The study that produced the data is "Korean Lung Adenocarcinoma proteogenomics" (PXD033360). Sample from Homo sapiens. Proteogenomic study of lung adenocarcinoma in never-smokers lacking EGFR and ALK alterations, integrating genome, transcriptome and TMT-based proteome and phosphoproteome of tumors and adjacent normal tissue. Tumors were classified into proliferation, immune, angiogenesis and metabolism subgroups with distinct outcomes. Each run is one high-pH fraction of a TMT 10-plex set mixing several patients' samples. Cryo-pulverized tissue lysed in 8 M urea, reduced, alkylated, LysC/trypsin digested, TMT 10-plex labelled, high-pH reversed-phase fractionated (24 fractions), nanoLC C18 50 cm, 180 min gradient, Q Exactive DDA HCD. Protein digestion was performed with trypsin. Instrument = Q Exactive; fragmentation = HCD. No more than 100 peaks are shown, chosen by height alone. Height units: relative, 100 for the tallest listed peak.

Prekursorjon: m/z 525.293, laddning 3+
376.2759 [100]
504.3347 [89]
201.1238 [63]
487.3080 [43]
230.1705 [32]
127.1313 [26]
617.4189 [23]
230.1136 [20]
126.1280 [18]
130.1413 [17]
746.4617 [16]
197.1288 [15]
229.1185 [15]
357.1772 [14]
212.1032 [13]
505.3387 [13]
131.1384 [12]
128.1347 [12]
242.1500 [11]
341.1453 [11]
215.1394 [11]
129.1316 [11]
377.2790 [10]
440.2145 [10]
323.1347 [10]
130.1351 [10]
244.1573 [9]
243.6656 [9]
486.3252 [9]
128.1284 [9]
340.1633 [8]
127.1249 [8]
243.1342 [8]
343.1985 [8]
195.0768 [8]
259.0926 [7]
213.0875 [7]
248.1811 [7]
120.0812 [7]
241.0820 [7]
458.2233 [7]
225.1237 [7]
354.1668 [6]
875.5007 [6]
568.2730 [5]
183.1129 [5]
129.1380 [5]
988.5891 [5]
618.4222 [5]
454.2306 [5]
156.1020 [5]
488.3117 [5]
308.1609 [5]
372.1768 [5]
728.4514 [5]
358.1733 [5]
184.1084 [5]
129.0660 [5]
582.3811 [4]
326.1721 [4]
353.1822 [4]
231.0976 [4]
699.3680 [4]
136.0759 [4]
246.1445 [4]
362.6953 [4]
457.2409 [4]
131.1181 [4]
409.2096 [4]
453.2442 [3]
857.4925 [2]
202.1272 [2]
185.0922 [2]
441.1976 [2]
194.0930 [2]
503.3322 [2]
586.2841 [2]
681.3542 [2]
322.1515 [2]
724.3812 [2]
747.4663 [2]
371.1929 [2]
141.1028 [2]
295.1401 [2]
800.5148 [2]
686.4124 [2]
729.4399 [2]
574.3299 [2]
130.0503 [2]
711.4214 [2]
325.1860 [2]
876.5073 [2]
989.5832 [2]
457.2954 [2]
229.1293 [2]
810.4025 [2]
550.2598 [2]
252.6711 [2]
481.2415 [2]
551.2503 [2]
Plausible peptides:
1. DLQTQLEELQK(+229.16) (confidence 99%)
Mods: a TMT 6/10/11-plex tag on K11
Elemental formula: C65[13C]4H117N16[15N]O24
Protein: Golgin subfamily A member 4 (GOLGA4, Q13439)
Protein positions: 2076-2086
Precursor neutral mass: 1572.857 Da
Stretches of unproven order: D1-L2
Labelled peaks: 126.13 (tag reporter) | 127.12 (tag reporter) | 127.13 (tag reporter) | 128.13 (tag reporter) | 128.13 (tag reporter) | 129.13 (tag reporter) | 129.14 (tag reporter) | 130.14 (tag reporter) | 130.14 (tag reporter) | 131.14 (tag reporter) | 201.12 (a2) | 202.13 (a2 iso1) | 212.10 (internal QT-H2O) | 215.14 (internal LE-CO) | 225.12 (internal LE-H2O) | 229.12 (b2) | 230.11 (internal QT) | 230.17 (intact tag) | 231.10 (internal EE-CO) | 241.08 (internal EE-H2O) | 242.15 (internal LQ) | 243.13 (internal LE) | 244.16 (y2-NH3(2+)) | 252.67 (y2(2+)) | 259.09 (internal EE) | 325.19 (internal LQT-H2O) | 340.16 (internal QTQ-H2O) | 343.20 (internal LQT) | 353.18 (internal QLE-H2O) | 354.17 (internal LEE-H2O) | 357.18 (b3) | 358.17 (internal QTQ) | 371.19 (internal QLE) | 372.18 (internal LEE) | 376.28 (y1) | 377.28 (y1 iso1) | 440.21 (b4-H2O) | 441.20 (b4-NH3) | 458.22 (b4) | 486.33 (y2-H2O) | 487.31 (y2-NH3) | 488.31 (y2-NH3 iso1) | 504.33 (y2) | 505.34 (y2 iso1) | 568.27 (b5-H2O) | 586.28 (b5) | 617.42 (y3) | 618.42 (y3 iso1) | 681.35 (b6-H2O) | 699.37 (b6) | 728.45 (y4-H2O) | 729.44 (y4-NH3) | 746.46 (y4) | 747.47 (y4 iso1) | 810.40 (b7-H2O) | 857.49 (y5-H2O) | 875.50 (y5) | 876.51 (y5 iso1) | 988.59 (y6)